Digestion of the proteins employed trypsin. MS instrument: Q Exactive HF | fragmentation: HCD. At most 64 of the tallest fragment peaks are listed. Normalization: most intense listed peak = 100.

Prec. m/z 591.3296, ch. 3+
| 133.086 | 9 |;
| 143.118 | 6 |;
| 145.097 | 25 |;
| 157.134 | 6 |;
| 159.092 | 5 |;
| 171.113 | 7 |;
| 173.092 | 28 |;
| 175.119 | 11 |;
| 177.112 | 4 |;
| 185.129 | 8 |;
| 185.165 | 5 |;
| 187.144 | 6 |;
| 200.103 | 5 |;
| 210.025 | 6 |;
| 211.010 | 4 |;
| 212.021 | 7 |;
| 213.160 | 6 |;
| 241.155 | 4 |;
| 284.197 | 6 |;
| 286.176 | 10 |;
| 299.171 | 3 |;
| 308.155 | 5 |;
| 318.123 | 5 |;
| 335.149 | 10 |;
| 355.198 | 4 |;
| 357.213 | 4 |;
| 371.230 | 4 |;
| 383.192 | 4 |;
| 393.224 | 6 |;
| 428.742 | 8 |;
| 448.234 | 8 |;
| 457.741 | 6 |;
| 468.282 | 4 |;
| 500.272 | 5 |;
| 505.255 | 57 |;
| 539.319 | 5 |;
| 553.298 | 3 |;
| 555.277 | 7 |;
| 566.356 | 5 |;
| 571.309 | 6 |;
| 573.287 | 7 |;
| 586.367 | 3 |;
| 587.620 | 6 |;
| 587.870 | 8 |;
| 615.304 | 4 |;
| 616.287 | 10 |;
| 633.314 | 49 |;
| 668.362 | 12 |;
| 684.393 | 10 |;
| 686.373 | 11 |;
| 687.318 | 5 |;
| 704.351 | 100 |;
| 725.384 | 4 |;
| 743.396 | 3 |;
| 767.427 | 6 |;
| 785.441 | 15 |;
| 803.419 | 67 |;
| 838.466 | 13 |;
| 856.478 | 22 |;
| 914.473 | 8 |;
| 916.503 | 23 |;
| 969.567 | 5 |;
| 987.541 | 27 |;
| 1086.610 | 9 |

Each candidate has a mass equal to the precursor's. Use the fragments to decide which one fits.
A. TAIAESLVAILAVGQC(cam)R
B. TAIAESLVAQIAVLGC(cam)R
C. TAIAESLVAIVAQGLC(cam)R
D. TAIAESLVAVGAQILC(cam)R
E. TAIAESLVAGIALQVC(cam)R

C; TAIAESLVAIVAQGLC(cam)R. Matching the b and y ions to the spectrum gives 14 for A, 13 for B, 18 for C, 13 for D and 12 for E.

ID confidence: secure, 99%
Annotated peaks:
- 143.118: int(VA-CO)
- 145.097: a2
- 157.134: int(AI-CO)
- 171.113: int(VA)
- 173.092: b2
- 175.119: y1
- 185.129: int(AI)
- 185.165: int(LV-CO)
- 200.103: int(AQ)
- 213.160: int(LV)
- 284.197: int(LVA)
- 286.176: b3
- 299.171: int(VAQ)
- 318.123: y2-NH3
- 335.149: y2
- 357.213: b4
- 371.230: int(SLVA)
- 448.234: y3
- 505.255: y4
- 555.277: b6-H2O
- 573.287: b6
- 616.287: y5-NH3
- 633.314: y5
- 668.362: b7-H2O
- 686.373: b7
- 687.318: y6-NH3
- 704.351: y6
- 767.427: b8-H2O
- 785.441: b8
- 803.419: y7
- 838.466: b9-H2O
- 856.478: b9
- 916.503: y8
- 969.567: b10
- 987.541: y9
- 1086.610: y10